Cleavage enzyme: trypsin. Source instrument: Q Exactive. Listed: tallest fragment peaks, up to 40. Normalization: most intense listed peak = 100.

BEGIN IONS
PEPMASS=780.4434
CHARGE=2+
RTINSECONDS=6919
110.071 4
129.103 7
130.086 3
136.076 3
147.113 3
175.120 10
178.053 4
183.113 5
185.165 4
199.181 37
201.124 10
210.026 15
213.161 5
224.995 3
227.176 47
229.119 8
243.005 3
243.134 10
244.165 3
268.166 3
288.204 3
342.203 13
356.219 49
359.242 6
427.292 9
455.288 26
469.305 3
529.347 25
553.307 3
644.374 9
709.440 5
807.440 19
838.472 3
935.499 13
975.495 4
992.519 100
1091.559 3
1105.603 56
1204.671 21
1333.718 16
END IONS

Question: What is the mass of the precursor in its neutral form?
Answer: 1558.872 Da. Working: subtract the proton mass 1.00728 from the m/z, then multiply by 2.

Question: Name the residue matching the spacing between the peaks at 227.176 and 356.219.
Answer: The residue matching the gap of 129.043 is glutamate (E), residue mass 129.043.

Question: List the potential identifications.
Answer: LLEVIGQYDGLAIR
Confidence: 99%

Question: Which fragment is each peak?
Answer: 136.076 -> imm Y; 175.120 -> y(1); 185.165 -> int VI-CO; 199.181 -> a(2); 201.124 -> int EV-CO; 213.161 -> int VI; 227.176 -> b(2); 229.119 -> int EV; 243.134 -> int LE; 288.204 -> y(2); 342.203 -> int LEV; 356.219 -> b(3); 359.242 -> y(3); 427.292 -> a(4); 455.288 -> b(4); 529.347 -> y(5); 553.307 -> y(10)++; 644.374 -> y(6); 807.440 -> y(7); 935.499 -> y(8); 975.495 -> y(9)-NH3; 992.519 -> y(9); 1105.603 -> y(10); 1204.671 -> y(11); 1333.718 -> y(12)

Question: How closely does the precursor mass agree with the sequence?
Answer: Calculation gives m/z 780.4432, hence an error of +0.2 ppm.